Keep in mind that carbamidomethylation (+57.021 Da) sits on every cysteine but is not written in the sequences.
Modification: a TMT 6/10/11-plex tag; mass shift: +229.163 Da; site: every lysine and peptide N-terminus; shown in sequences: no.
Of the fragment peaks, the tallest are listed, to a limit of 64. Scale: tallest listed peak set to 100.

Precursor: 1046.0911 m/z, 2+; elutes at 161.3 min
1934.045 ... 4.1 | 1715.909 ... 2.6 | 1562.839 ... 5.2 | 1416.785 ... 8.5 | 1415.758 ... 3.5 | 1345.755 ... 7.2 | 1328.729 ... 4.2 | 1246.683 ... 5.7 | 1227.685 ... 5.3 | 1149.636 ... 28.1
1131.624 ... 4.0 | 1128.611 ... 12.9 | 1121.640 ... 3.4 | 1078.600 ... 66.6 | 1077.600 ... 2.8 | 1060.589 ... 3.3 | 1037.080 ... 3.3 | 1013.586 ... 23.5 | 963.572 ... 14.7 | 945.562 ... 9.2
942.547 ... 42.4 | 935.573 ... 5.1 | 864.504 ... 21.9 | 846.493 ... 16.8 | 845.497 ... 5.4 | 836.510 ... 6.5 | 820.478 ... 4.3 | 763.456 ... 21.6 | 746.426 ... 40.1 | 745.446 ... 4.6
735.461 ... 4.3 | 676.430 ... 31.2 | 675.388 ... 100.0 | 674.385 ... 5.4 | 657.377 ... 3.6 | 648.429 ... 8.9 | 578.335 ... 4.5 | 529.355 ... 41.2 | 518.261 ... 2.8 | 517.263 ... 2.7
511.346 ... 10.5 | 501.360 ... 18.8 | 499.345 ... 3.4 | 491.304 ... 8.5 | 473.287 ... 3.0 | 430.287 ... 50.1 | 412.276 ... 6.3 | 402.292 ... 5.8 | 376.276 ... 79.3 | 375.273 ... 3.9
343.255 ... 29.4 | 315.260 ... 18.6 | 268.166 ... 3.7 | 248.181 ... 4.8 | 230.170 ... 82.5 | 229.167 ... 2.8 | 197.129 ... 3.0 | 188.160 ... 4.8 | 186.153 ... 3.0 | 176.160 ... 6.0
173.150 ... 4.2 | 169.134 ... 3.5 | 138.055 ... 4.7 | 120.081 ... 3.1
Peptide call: LSVFSTVDAPVAPSDK, probability 99%
Chemical formula: C89[13C]8H157N19[15N]2O29
Monoisotopic mass: 2090.1665 Da
Mass error: +0.5 ppm
Matched intensity: 93%
Backbone bonds with an ion: 15 of 15
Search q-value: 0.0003
Protein's organism: Homo sapiens
Measured neutral mass: 2090.168 Da
Ion assignments: 120.081 immonium F, 169.134 internal-PV-CO, 197.129 internal-PV, 230.170 cleaved tag, 268.166 internal-APV, 315.260 a1, 343.255 b1, 376.276 y1, 402.292 a2, 412.276 b2-H2O, 430.287 b2, 491.304 y2, 501.360 a3, 511.346 b3-H2O, 529.355 b3, 578.335 y3, 648.429 a4, 657.377 y4-H2O, 675.388 y4, 676.430 b4, 735.461 a5, 745.446 b5-H2O, 746.426 y5, 763.456 b5, 836.510 a6, 845.497 y6, 846.493 b6-H2O, 864.504 b6, 935.573 a7, 942.547 y7, 945.562 b7-H2O, 963.572 b7, 1013.586 y8, 1037.080 parent-H2O^2+, 1060.589 b8-H2O, 1078.600 b8, 1121.640 a9, 1128.611 y9, 1131.624 b9-H2O, 1149.636 b9, 1227.685 y10, 1246.683 b10, 1328.729 y11, 1345.755 b11, 1415.758 y12, 1416.785 b12, 1562.839 y13, 1715.909 b15

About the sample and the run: The sample is from Homo sapiens. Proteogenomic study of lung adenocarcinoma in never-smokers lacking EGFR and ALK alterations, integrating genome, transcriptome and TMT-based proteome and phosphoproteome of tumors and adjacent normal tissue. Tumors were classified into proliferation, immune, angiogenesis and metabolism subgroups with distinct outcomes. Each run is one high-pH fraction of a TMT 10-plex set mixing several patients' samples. Recorded for this sample: material: lung tissue; clinical group: never-smoker lung adenocarcinoma without EGFR or ALK alteration; extract: tryptic peptides, high-pH reversed-phase fraction, global proteome; fraction: 12. Proteins were cut into peptides with trypsin. Instrument: Q Exactive, HCD.